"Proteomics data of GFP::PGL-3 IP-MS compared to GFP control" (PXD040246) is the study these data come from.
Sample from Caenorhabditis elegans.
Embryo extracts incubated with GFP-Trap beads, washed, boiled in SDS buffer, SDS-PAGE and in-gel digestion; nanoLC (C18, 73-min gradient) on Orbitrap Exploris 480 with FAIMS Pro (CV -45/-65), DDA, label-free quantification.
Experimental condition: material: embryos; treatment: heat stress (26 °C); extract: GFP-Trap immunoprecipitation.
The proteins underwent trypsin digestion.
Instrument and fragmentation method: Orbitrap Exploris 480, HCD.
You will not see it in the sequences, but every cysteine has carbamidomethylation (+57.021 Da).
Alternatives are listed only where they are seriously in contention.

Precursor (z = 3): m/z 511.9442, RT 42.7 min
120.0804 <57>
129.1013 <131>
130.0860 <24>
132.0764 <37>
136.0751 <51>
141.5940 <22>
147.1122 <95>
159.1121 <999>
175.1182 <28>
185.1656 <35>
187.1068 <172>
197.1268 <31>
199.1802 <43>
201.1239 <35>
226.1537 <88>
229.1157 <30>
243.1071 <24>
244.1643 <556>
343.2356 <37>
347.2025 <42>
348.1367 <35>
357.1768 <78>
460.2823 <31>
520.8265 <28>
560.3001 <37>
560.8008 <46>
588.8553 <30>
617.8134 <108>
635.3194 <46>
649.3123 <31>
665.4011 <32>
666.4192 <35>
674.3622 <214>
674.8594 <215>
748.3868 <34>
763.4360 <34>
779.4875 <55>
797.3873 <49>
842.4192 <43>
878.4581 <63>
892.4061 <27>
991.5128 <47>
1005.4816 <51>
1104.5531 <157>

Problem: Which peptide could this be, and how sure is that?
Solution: SVLDQLDKEYVPK, secure

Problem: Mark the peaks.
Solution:
129.1013: y1-H2O
130.0860: y1-NH3
136.0751: imm. Y
147.1122: y1
159.1121: a2
187.1068: b2
197.1268: internal-VP
201.1239: internal-LD-CO
226.1537: y2-H2O
229.1157: internal-LD
244.1643: y2
343.2356: y3
357.1768: internal-LDQ
560.3001: y9^2+
560.8008: y9^2+ isotope
617.8134: y10^2+
674.3622: y11^2+
674.8594: y11^2+ isotope
763.4360: y6
878.4581: y7

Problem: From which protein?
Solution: Peptidyl-prolyl cis-trans isomerase 4 (cyn-4, P52012), residues 211 to 223.

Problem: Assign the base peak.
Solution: m/z 159.1121 = a2; the first 2 residues (SV), charge 1+, minus CO.